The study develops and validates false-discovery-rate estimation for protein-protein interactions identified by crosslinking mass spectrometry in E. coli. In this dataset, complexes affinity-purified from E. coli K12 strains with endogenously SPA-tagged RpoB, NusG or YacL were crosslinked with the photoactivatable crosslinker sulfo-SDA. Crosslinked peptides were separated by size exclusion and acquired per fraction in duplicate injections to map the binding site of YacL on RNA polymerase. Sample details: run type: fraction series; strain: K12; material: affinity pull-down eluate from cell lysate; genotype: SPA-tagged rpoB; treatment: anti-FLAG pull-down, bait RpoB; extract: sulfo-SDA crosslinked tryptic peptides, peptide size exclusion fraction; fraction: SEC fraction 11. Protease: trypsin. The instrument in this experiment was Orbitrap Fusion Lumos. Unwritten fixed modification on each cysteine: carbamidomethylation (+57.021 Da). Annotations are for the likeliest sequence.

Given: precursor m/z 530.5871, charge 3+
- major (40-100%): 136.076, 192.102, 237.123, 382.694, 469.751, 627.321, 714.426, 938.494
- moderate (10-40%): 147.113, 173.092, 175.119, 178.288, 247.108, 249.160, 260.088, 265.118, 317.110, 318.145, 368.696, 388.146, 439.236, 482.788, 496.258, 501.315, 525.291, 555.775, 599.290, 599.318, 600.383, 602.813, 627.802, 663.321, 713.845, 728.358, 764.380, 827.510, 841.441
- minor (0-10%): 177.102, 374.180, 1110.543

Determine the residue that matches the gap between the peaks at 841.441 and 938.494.
Spacing 97.053 -> proline (P), residue mass 97.053.

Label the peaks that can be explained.
y1 +K	147.113
y5	599.318
y6 +E	728.358
y7 +L	841.441
y8 +P	938.494
y8++	469.751
y10 +GD	1110.543
y10++	555.775
y11++ +S	599.290
y12++ +G	627.802
y13++ +A	663.321
y14++ +T	713.845
b2 +YT	265.118
b2-H2O	247.108
b3-H2O	318.145
a2	237.123
internal-TA	173.092
internal-SGD	260.088
internal-GSGD	317.110
imm Y	136.076

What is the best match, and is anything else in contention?
YTAGSGDPLEHESVK [99%]

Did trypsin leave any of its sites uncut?
None were missed.

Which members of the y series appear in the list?
y1, y5, y6, y7, y8, y10, y11, y12, y13 and y14.